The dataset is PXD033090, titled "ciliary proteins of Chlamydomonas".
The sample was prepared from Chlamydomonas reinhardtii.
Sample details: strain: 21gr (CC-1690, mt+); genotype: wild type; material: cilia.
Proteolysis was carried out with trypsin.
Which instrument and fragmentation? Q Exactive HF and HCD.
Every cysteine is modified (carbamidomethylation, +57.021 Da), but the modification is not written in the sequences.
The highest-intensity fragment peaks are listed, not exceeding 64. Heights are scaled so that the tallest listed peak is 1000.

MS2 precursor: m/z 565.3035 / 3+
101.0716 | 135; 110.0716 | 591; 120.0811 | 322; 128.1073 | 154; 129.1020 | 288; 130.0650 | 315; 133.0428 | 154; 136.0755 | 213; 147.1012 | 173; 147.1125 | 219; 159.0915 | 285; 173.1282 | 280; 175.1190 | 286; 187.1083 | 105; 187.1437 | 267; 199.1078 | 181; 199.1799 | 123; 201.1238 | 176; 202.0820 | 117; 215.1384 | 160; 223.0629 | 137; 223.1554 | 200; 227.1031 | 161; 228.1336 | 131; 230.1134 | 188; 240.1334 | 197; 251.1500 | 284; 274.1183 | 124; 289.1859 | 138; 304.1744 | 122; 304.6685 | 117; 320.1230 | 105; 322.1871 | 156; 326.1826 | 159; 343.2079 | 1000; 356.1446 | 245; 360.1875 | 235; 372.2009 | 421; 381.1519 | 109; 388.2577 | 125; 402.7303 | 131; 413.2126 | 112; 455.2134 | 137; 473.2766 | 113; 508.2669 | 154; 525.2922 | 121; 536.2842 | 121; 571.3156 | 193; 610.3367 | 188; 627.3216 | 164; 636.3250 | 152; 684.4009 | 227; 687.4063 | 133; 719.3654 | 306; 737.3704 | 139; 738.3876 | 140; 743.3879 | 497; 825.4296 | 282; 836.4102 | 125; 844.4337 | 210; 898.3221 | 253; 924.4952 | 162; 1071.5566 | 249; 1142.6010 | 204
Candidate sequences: {"HLAWQTLTPEEVAAK": 0.99}
Calculated monoisotopic mass: 1692.8835 Da
Share of listed intensity explained: 39%
Cleavages seen: 10 of 14
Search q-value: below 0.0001
Taxon: Chlamydomonas reinhardtii
Labelled peaks: 101.07 imm Q, 110.07 imm H, 129.10 y_1-H2O, 147.11 y_1, 159.09 imm W, 201.12 y_2-NH3, 223.16 a_2, 251.15 b_2, 289.19 y_3, 304.17 b_3-H2O, 322.19 b_3, 356.14 int. PEE, 360.19 b_6-H2O^2+, 372.20 y_7^2+, 388.26 y_4, 455.21 int. PEEV, 508.27 b_4, 636.33 b_5, 719.37 b_6-H2O, 737.37 b_6, 743.39 y_7, 844.43 y_8